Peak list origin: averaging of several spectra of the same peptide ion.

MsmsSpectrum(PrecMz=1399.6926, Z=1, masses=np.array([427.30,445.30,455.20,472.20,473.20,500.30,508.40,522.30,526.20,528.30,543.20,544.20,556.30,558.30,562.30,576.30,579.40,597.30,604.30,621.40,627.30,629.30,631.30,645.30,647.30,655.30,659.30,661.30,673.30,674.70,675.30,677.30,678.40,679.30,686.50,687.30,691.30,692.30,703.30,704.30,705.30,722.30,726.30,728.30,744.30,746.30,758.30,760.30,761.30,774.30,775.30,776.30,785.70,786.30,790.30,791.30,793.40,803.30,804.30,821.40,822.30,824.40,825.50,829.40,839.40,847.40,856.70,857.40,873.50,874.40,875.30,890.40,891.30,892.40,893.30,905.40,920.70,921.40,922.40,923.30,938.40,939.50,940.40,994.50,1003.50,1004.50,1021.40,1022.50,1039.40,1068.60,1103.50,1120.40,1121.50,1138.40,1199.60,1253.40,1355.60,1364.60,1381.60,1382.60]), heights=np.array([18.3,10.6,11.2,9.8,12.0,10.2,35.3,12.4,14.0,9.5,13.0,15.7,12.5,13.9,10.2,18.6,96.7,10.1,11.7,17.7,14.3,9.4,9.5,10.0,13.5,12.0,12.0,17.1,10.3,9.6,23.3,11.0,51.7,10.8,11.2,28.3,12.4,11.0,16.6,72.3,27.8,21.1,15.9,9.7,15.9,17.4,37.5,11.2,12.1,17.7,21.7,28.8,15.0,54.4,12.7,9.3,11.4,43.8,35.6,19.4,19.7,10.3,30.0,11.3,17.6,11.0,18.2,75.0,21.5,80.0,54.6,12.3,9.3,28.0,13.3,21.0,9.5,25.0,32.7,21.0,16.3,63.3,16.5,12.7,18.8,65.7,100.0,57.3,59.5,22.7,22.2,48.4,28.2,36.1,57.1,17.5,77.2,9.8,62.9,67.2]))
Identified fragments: y4 = 508.40 | y5 +A = 579.40 | y6 +V = 678.40 | y7 +F = 825.50 | y8 +N = 939.50 | y9 +E = 1068.60 | y10 +M = 1199.60 | b6 = 722.30 | b7 +V = 821.40 | b8 +A = 892.40 | b9 +F = 1039.40 | y5-17 = 562.30 | y8-17 = 922.40 | b6-18 = 704.30 | b7-18 = 803.30 | b8-18 = 874.40 | b9-18 = 1021.40 | a7 = 793.40 | y6 iso1 = 679.30 | b6-18 iso1 = 705.30 | b8-18 iso1 = 875.30 | b8 iso1 = 893.30 | y8-17 iso1 = 923.30 | y8 iso1 = 940.40 | b9-18 iso1 = 1022.50
Sequence: TVMENFVAFVDK
Probability correct: 99%
Close rivals: n/a
Mods: none; Cleavages seen: 8 of 11; Protein: Albumin (ALB, P02769); Protein positions: 569-580

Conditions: Sample organism: Bos taurus. Fragmentation: CID. Low-resolution MS/MS; allow 0.5 m/z on fragment masses.